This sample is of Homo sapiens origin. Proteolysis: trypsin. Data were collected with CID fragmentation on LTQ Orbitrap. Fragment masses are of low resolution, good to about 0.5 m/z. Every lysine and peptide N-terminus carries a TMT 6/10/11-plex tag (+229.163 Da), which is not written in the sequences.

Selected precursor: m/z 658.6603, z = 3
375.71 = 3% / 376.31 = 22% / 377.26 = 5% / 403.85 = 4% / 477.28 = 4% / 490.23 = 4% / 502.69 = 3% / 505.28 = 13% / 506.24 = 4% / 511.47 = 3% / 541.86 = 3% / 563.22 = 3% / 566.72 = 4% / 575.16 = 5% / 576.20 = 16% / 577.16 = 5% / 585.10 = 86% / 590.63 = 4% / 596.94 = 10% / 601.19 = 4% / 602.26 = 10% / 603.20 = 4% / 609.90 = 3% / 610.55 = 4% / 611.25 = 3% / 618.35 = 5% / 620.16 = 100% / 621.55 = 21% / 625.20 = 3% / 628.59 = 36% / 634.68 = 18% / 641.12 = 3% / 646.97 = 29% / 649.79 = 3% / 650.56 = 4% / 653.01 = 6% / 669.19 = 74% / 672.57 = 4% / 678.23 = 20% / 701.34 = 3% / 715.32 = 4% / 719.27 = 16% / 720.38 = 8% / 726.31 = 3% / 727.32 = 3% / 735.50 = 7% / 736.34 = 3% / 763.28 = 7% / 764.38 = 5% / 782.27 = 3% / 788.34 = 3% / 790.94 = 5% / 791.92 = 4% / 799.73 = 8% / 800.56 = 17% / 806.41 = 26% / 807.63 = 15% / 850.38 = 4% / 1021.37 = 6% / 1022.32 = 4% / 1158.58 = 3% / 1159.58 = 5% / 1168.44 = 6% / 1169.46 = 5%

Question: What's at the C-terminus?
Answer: Lysine, symbol K.

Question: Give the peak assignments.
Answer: [(376.31, "y1 +K"), (505.28, "y2 +E"), (620.16, "y3 +D"), (719.27, "y4 +V"), (806.41, "y5 +S"), (575.16, "b3 +DET"), (763.28, "b5 +ST"), (850.38, "b6 +S"), (1021.37, "b8 +GN"), (1168.44, "b9 +F"), (585.10, "b9^2+"), (628.59, "b10^2+ +S"), (678.23, "b11^2+ +V"), (799.73, "b13^2+ +DE"), (602.26, "y3-18"), (701.34, "y4-18"), (788.34, "y5-18"), (669.19, "b11-18^2+"), (576.20, "b9-18^2+ or b9-17^2+"), (377.26, "y1 isotope"), (506.24, "y2 isotope"), (720.38, "y4 isotope"), (1022.32, "b8 isotope"), (1169.46, "b9 isotope")]

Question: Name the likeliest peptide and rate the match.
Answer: DETSTSGNFSVDEK
Posterior probability: 0.99